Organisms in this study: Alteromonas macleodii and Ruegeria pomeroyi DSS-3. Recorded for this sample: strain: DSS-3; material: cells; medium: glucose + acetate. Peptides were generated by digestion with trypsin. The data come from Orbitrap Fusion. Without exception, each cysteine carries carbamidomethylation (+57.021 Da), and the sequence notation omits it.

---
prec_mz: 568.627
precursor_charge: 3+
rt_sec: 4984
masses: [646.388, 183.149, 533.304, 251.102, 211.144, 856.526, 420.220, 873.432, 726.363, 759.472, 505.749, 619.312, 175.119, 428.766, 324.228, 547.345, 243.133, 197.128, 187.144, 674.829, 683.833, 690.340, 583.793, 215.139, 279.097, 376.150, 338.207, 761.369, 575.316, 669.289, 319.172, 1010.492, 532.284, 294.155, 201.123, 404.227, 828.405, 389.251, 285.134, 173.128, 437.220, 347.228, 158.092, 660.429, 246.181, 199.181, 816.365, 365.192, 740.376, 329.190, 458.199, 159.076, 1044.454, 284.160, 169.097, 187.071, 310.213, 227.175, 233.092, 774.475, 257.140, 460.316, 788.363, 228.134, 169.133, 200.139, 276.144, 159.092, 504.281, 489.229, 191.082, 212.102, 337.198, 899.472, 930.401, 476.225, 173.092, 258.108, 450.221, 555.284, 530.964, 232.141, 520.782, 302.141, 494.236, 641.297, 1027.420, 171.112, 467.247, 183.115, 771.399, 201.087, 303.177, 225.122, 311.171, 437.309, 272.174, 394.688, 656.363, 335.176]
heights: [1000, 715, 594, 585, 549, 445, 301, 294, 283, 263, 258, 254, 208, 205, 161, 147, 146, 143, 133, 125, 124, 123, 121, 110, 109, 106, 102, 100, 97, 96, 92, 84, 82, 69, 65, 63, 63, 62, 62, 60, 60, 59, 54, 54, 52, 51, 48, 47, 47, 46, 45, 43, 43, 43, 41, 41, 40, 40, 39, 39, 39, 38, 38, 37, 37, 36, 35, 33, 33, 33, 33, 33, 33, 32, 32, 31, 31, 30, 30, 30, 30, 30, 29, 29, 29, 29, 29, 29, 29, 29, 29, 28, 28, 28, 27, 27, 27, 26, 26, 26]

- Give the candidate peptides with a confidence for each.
  1. [-17.0265]-QLLEAGVHFGHQTQR: 99%

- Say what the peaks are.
  m/z 158.092: y1-NH3
m/z 175.119: y1
m/z 197.128: a2
m/z 225.122: b2
m/z 228.134: AGV internal
m/z 258.108: EAG internal
m/z 294.155: GVH internal
m/z 303.177: y2
m/z 310.213: a3
m/z 335.176: y5²⁺
m/z 338.207: b3
m/z 365.192: AGVH internal
m/z 404.227: y3
m/z 437.220: y7²⁺
m/z 450.221: b4-NH3
m/z 467.247: b4
m/z 505.749: y8²⁺
m/z 532.284: y4
m/z 555.284: y9²⁺
m/z 583.793: y10²⁺
m/z 619.312: y11²⁺
m/z 674.829: y12-H2O²⁺
m/z 683.833: y12²⁺
m/z 726.363: y6
m/z 740.376: y13²⁺
m/z 873.432: y7
m/z 1010.492: y8
Likely co-fragmented peptide: DYPIILTSGR/2 at m/z 567.81, with y2 232.141, b2 279.097, y3 319.172, b3 376.150, y4 420.220, y5 533.304, y6 646.388, y7 759.472, y8 856.526